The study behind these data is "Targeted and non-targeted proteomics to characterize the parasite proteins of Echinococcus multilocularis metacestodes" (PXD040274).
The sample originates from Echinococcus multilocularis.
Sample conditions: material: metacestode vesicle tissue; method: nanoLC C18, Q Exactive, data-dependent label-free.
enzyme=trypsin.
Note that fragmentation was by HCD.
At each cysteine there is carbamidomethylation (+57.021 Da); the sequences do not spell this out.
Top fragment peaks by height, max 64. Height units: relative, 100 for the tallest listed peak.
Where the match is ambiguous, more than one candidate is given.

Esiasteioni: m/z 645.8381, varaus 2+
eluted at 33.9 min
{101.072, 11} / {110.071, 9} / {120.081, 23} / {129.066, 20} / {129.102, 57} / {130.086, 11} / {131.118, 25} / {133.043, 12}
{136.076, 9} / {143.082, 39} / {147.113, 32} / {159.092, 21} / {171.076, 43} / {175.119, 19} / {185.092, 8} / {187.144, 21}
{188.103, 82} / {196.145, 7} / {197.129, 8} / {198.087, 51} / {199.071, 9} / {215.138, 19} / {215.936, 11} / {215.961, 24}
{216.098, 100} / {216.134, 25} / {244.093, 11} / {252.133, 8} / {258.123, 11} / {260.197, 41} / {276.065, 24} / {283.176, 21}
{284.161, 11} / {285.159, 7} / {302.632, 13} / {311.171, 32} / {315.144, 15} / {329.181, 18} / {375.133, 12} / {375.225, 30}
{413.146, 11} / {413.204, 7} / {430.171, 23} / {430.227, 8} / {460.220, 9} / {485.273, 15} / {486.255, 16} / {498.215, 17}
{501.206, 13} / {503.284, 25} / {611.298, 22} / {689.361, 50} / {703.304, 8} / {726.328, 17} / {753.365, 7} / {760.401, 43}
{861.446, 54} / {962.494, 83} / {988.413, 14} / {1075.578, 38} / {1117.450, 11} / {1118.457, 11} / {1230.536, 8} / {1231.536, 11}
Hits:
#1 NTLTTAWQDLK (high, 99%)
Calculated monoisotopic mass: 1289.6616 Da; Bond coverage: 9 of 10; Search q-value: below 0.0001; Organism: Echinococcus multilocularis
Peak labels: 216.098 -> b2, 962.494 -> y8, 188.103 -> a2, 129.102 -> y1-H2O, 861.446 -> y7, 198.087 -> b2-H2O, 689.361 -> y5, 760.401 -> y6, 260.197 -> y2, 1075.578 -> y9, 311.171 -> b3-H2O, 147.113 -> y1, 375.225 -> y3, 503.284 -> y4, 430.171 -> int(WQD), 159.092 -> imm W, 187.144 -> int(TL-CO), 215.138 -> int(TL), 329.181 -> b3, 486.255 -> y4-NH3, 315.144 -> int(WQ), 485.273 -> y4-H2O, 501.206 -> int(AWQD), 130.086 -> y1-NH3, 244.093 -> int(QD), 101.072 -> imm Q, 258.123 -> int(AW), 460.220 -> int(TTAW), 199.071 -> b2-NH3, 197.129 -> int(TL-H2O), 430.227 -> b4, 413.204 -> b4-NH3
Likely also present: ICDVSKLEFDDIYCR (3+, m/z 644.97): 175.119 -> y1, 498.215 -> y3, 611.298 -> y4, 726.328 -> y5, 988.413 -> y7